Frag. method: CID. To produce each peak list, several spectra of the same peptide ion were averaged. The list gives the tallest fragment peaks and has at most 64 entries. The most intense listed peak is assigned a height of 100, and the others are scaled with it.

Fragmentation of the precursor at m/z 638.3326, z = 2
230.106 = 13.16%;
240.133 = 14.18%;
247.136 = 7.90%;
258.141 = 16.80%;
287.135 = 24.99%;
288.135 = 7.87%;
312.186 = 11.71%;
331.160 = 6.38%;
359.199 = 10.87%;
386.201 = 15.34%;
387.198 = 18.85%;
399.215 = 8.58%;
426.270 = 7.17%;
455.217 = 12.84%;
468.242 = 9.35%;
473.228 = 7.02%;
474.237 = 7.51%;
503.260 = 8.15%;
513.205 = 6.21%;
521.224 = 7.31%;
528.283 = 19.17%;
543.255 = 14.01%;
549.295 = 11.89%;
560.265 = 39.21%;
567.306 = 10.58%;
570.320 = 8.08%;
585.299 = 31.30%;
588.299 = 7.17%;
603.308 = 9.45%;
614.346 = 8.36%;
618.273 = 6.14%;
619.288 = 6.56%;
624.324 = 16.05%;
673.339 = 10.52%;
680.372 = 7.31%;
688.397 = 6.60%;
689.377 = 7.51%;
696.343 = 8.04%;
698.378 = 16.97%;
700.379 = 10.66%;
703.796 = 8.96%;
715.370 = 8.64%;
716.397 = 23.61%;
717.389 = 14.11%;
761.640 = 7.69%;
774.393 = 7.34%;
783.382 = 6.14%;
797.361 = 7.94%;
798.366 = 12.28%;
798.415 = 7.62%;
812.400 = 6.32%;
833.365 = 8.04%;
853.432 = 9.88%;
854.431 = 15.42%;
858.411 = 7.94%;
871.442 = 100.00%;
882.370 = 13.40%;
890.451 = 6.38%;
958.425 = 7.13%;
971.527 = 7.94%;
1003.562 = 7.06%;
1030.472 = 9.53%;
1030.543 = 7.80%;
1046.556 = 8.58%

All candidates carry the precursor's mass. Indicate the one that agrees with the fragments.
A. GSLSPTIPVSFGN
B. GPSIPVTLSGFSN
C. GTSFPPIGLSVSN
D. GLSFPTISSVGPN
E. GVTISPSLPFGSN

Final answer: D, GLSFPTISSVGPN.

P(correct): 0.99
Peaks accounted for:
y2: 230.11
b3-18: 240.13
b3: 258.14
y3: 287.14
y3 iso1: 288.14
int PTI: 312.19
int SSVG: 331.16
y4: 386.20
b4-18: 387.20
int PTIS: 399.22
y5-18: 455.22
y5: 473.23
y6: 560.27
b6-18: 585.30
b6: 603.31
y7: 673.34
a7: 688.40
b7-18: 698.38
b7: 716.40
b7 iso1: 717.39
y8: 774.39
y9-18: 853.43
y9-17: 854.43
y9: 871.44
b9: 890.45
b10-18: 971.53
b11: 1046.56